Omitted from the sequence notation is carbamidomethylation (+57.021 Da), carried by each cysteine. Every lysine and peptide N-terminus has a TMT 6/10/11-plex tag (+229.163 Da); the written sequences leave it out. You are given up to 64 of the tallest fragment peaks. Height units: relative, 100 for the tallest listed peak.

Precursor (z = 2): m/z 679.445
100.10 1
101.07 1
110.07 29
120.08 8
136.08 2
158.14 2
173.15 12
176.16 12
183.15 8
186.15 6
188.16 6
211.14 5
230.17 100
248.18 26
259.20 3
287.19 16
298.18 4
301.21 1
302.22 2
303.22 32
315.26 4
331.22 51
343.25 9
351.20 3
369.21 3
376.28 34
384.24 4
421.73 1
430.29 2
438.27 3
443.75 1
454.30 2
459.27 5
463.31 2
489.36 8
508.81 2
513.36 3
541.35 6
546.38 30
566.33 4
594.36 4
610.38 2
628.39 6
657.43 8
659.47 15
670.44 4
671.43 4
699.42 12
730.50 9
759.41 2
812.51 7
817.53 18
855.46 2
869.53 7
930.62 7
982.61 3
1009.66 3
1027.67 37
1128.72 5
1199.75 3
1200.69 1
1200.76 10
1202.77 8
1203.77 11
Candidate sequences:
  TPLSALGLK [fairly high, 90%]
Formula: C57[13C]8H114N12[15N]2O16; Theoretical neutral mass: 1356.8746 Da; Order not shown by the fragments: none
Assignments: int PL-CO (183.15); int PL (211.14); intact tag (230.17); int PLS (298.18); a1+ (303.22); b1+ (331.22); int PLSA (369.21); y1+ (376.28); y2+ (489.36); a3+ (513.36); b3+ (541.35); y3+ (546.38); b4-H2O+ (610.38); b4+ (628.39); y4+ (659.47); prec-H2O++ (670.44); a5+ (671.43); b5+ (699.42); y5+ (730.50); b6+ (812.51); y6+ (817.53); b7+ (869.53); y7+ (930.62); b8+ (982.61); y8-H2O+ (1009.66); y8+ (1027.67)

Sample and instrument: The sample comes from Mus musculus. Proteolytic enzyme: trypsin. MS/MS on Q Exactive, fragmentation by HCD.